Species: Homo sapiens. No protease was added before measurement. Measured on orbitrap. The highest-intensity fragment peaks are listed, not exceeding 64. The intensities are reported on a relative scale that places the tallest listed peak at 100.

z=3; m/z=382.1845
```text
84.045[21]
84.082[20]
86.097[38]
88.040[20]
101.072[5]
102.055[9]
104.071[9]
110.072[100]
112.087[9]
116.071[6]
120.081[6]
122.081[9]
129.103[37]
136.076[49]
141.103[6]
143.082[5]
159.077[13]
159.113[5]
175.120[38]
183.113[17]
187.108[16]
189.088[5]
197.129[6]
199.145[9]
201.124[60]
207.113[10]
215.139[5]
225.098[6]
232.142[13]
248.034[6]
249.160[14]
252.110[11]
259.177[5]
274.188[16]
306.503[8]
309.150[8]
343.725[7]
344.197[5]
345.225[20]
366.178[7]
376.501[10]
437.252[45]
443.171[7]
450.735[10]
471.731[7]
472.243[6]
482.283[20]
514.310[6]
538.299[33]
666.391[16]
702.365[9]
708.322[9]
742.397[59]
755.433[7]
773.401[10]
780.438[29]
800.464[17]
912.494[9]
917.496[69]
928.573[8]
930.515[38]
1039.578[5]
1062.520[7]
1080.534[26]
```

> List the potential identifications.
HSM(+15.99)AYGHIGR (confident)

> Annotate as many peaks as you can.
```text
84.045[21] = unassigned
84.082[20] = unassigned
86.097[38] = L/I immonium
88.040[20] = unassigned
101.072[5] = unassigned
102.055[9] = unassigned
104.071[9] = unassigned
110.072[100] = H immonium
112.087[9] = R-NH3 immonium
116.071[6] = unassigned
120.081[6] = unassigned
122.081[9] = unassigned
129.103[37] = unassigned
136.076[49] = Y immonium
141.103[6] = unassigned
143.082[5] = unassigned
159.077[13] = unassigned
159.113[5] = unassigned
175.120[38] = y1
183.113[17] = unassigned
187.108[16] = unassigned
189.088[5] = unassigned
197.129[6] = unassigned
199.145[9] = unassigned
201.124[60] = unassigned
207.113[10] = unassigned
215.139[5] = unassigned
225.098[6] = b2
232.142[13] = y2
248.034[6] = unassigned
249.160[14] = unassigned
252.110[11] = unassigned
259.177[5] = unassigned
274.188[16] = unassigned
306.503[8] = unassigned
309.150[8] = unassigned
343.725[7] = unassigned
344.197[5] = unassigned
345.225[20] = y3
366.178[7] = unassigned
376.501[10] = prec-NH3³⁺
437.252[45] = unassigned
443.171[7] = b4
450.735[10] = unassigned
471.731[7] = unassigned
472.243[6] = unassigned
482.283[20] = y4
514.310[6] = unassigned
538.299[33] = unassigned
666.391[16] = unassigned
702.365[9] = y6
708.322[9] = unassigned
742.397[59] = unassigned
755.433[7] = unassigned
773.401[10] = y7
780.438[29] = unassigned
800.464[17] = unassigned
912.494[9] = unassigned
917.496[69] = unassigned
928.573[8] = unassigned
930.515[38] = unassigned
1039.578[5] = unassigned
1062.520[7] = unassigned
1080.534[26] = unassigned
```

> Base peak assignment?
m/z 110.072 is due to H immonium, that is, the immonium ion of histidine.

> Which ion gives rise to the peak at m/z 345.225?
m/z 345.225 = y3; the last 3 residues (IGR), charge 1+.